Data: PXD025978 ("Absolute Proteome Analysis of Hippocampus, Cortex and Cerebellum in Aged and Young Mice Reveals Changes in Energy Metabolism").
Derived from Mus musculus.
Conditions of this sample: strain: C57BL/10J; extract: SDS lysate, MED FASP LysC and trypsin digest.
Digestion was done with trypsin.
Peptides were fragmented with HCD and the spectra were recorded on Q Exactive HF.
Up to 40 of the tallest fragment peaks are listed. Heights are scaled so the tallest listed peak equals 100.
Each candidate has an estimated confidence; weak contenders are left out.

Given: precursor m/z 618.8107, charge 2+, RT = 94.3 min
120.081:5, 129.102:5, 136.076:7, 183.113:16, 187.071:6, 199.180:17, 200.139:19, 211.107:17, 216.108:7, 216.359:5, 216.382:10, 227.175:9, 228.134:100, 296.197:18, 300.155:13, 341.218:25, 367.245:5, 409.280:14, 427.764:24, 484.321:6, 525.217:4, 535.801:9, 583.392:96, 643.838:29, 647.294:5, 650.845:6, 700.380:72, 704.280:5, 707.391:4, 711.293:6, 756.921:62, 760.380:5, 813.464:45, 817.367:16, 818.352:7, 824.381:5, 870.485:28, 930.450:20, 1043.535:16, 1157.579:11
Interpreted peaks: y4 = 525.217, y5 = 711.293, y6 = 824.381, b2 = 187.071, b3 = 300.155, y1-18 = 129.102, y5-64 = 647.294, y6-64 = 760.380
Likeliest peptide: DALLLWCQM(+15.99)K (prob. 0.90)
PTMs: oxidation on M9
Precursor error: +2.1 ppm
Bonds covered: 5 of 9
Measured neutral mass: 1235.607 Da
Stretches of unproven order: D1-A2, C7-K10